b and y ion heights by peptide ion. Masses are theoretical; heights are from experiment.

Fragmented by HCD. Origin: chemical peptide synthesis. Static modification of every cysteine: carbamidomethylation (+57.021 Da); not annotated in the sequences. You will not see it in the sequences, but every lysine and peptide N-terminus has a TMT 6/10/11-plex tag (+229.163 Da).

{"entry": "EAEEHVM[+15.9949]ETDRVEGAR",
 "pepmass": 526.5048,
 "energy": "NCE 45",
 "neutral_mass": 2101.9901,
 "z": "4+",
 "moz": [688.335, 559.292, 531.289, 175.119, 344.198, 430.250, 359.213, 303.178, 413.201, 432.220, 452.236, 516.757, 401.712, 825.394, 536.253, 462.735, 590.275, 639.809, 246.156, 268.144, 924.462],
 "RelativeIntensity": [999, 849, 450, 360, 350, 330, 320, 280, 280, 180, 150, 120, 110, 80, 50, 30, 30, 30, 20, 20, 10],
 "label": ["b4", "b3", "y5", "y1", "y6(2+)", "b2", "b1", "y3", "b5(2+)", "y4", "y8(2+)", "y9(2+)", "y7(2+)", "b5", "b7(2+)", "b6(2+)", "y10(2+)", "y11(2+)", "y2", "y7(3+)", "b6"]}

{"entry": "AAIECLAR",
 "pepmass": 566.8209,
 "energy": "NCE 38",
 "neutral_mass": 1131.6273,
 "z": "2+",
 "moz": [175.119, 614.371, 372.244, 301.207, 774.402, 485.328, 519.271, 832.435, 887.486, 246.156, 958.523, 761.397, 648.313, 359.240],
 "RelativeIntensity": [999, 400, 340, 330, 320, 290, 250, 160, 120, 90, 90, 70, 60, 50],
 "label": ["y1", "b4", "b2", "b1", "b5", "b3", "y4", "y7", "b6", "y2", "b7", "y6", "y5", "y3"]}

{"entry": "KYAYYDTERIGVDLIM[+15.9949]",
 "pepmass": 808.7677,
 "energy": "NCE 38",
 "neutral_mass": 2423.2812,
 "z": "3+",
 "moz": [1017.041, 166.053, 631.845, 411.268, 492.800, 375.749, 587.428, 1073.583, 279.137, 746.890, 294.218, 574.331, 682.369, 824.940, 1262.682, 750.491, 959.527, 821.529, 909.993, 984.592],
 "RelativeIntensity": [999, 590, 442, 344, 246, 180, 180, 164, 131, 131, 115, 98, 98, 82, 82, 49, 49, 33, 33, 33],
 "label": ["b13(2+)", "y1", "b6(2+)", "b3(2+)", "b4(2+)", "b2(2+)", "b1", "b14(2+)", "y2", "b8(2+)", "b1(2+)", "b5(2+)", "b7(2+)", "b9(2+)", "b6", "b2", "b12(2+)", "b3", "b11(2+)", "b4"]}

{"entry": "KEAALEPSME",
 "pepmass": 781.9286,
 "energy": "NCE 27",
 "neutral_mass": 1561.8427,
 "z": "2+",
 "moz": [550.839, 463.186, 1100.672, 642.882, 599.366, 708.402, 486.318, 279.101, 971.629, 858.545, 366.133, 787.508, 587.428, 716.471, 148.060, 592.228, 1284.756],
 "RelativeIntensity": [999, 569, 569, 440, 240, 240, 200, 160, 150, 110, 50, 50, 40, 40, 30, 30, 20],
 "label": ["b6(2+)", "y4", "b6", "b8(2+)", "b7(2+)", "b9(2+)", "b5(2+)", "y2", "b5", "b4", "y3", "b3", "b1", "b2", "y1", "y5", "b8"]}

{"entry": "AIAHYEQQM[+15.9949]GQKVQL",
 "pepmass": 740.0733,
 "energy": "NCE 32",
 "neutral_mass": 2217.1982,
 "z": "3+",
 "moz": [311.697, 457.750, 521.780, 622.387, 585.809, 485.328, 901.567, 393.229, 914.493, 659.327, 785.451, 716.487, 414.291, 1048.602, 687.837, 1042.552, 260.160, 301.207, 751.867, 930.496, 1170.610, 844.545, 1176.661],
 "RelativeIntensity": [999, 999, 999, 982, 810, 689, 534, 431, 344, 310, 293, 241, 190, 172, 121, 121, 103, 103, 86, 86, 69, 52, 52],
 "label": ["b4(2+)", "b6(2+)", "b7(2+)", "b4", "b8(2+)", "b3", "y6", "b5(2+)", "b6", "b9(2+)", "b5", "y4", "b2", "y7", "b10(2+)", "b7", "y2", "b1", "b11(2+)", "b12(2+)", "b8", "y5", "y8"]}

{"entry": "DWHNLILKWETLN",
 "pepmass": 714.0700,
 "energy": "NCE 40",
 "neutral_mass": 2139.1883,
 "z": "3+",
 "moz": [391.693, 334.671, 448.235, 345.197, 668.335, 531.276, 133.061, 782.378, 739.948, 895.462, 1019.572, 246.145, 504.777, 897.509, 1008.546, 1132.656, 832.987, 1121.630, 1245.740],
 "RelativeIntensity": [999, 360, 240, 170, 130, 70, 60, 50, 40, 40, 30, 20, 20, 20, 20, 20, 10, 10, 10],
 "label": ["b4(2+)", "b3(2+)", "b5(2+)", "b1", "b3", "b2", "y1", "b4", "b8(2+)", "b5", "y6", "y2", "b6(2+)", "b10(2+)", "b6", "y7", "b9(2+)", "b7", "y8"]}

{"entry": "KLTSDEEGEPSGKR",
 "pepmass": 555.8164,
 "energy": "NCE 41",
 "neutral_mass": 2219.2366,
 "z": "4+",
 "moz": [387.245, 502.313, 175.119, 631.356, 659.866, 566.834, 724.388, 609.320, 480.277, 294.218, 544.799, 401.284, 773.483, 350.760, 817.415, 682.716, 760.873, 444.800, 587.428, 666.833, 959.547, 295.203, 338.719, 589.398, 451.766],
 "RelativeIntensity": [999, 679, 400, 350, 350, 290, 290, 240, 210, 170, 170, 150, 150, 100, 90, 80, 70, 60, 50, 50, 50, 40, 30, 30, 20],
 "label": ["y5(2+)", "b5(2+)", "y1", "b7(2+)", "b8(2+)", "b6(2+)", "b9(2+)", "y9(2+)", "y7(2+)", "b1(2+)", "y8(2+)", "b3(2+)", "y5", "b2(2+)", "y13(2+)", "b13(3+)", "y12(2+)", "b4(2+)", "b1", "y10(2+)", "y7", "y3(2+)", "y4(2+)", "y3", "y6(2+)"]}

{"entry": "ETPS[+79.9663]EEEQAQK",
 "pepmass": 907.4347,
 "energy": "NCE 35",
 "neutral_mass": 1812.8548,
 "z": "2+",
 "moz": [460.260, 359.213, 376.276, 504.334, 575.371, 703.430, 832.473, 961.515, 1090.558],
 "RelativeIntensity": [999, 719, 549, 390, 270, 240, 190, 170, 140],
 "label": ["b2", "b1", "y1", "y2", "y3", "y4", "y5", "y6", "y7"]}

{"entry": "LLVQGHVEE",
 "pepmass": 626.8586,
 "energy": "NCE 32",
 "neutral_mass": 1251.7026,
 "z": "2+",
 "moz": [439.276, 740.487, 553.332, 488.811, 683.465, 555.407, 877.546, 456.338, 343.254, 513.230, 570.252, 277.103, 376.171, 698.310, 976.614],
 "RelativeIntensity": [999, 669, 320, 250, 240, 160, 130, 80, 40, 30, 30, 20, 20, 10, 10],
 "label": ["b6(2+)", "b5", "b8(2+)", "b7(2+)", "b4", "b3", "b6", "b2", "b1", "y4", "y5", "y2", "y3", "y6", "b7"]}

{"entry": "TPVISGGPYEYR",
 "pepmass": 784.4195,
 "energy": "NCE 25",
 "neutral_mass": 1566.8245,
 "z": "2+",
 "moz": [331.218, 338.182, 1237.621, 640.423, 175.119, 527.339, 619.314, 928.416, 1230.657, 727.455, 841.498, 1041.500, 841.384],
 "RelativeIntensity": [999, 410, 240, 110, 90, 80, 70, 70, 70, 40, 30, 30, 20],
 "label": ["b1", "y2", "y11", "b4", "y1", "b3", "y11(2+)", "y8", "b10", "b5", "b7", "y9", "y7"]}